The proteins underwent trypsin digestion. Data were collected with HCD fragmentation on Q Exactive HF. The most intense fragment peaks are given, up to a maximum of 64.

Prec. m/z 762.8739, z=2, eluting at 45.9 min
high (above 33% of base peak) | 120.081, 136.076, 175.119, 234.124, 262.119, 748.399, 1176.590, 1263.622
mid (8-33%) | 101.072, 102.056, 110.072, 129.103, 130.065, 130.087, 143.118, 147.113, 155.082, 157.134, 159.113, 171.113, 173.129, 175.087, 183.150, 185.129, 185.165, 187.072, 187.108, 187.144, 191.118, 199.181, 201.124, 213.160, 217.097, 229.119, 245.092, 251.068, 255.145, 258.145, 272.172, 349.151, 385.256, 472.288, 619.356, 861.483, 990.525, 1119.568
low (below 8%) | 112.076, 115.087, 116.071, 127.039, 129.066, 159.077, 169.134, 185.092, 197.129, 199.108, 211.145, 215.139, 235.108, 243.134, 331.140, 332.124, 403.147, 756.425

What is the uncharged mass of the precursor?
Subtract 1.00728 from the m/z and multiply the result by 2: 1523.733 Da.

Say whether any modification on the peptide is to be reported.
Nope.

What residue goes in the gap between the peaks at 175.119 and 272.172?
The match is proline (P): gap 97.053, residue mass 97.053.

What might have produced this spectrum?
1) NFSGEEIEFSLPR - firm

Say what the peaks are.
{"102.056": "immonium E", "120.081": "immonium F", "159.077": "internal GE-CO", "173.129": "internal SL-CO", "175.119": "y1", "183.150": "internal LP-CO", "187.072": "internal GE", "201.124": "internal SL", "211.145": "internal LP", "215.139": "internal EI-CO", "217.097": "internal FS-H2O", "234.124": "a2", "235.108": "internal FS", "243.134": "internal EI", "245.092": "b2-NH3", "255.145": "y2-NH3", "262.119": "b2", "272.172": "y2", "331.140": "b3-H2O", "332.124": "b3-NH3", "349.151": "b3", "385.256": "y3", "403.147": "internal SGEE", "472.288": "y4", "619.356": "y5", "748.399": "y6", "861.483": "y7", "990.525": "y8", "1119.568": "y9", "1176.590": "y10", "1263.622": "y11"}

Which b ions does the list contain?
b2 and b3.

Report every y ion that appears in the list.
y1, y2, y3, y4, y5, y6, y7, y8, y9, y10 and y11.

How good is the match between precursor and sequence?
Referenced to the computed m/z of 762.8701, the error is +5.0 ppm.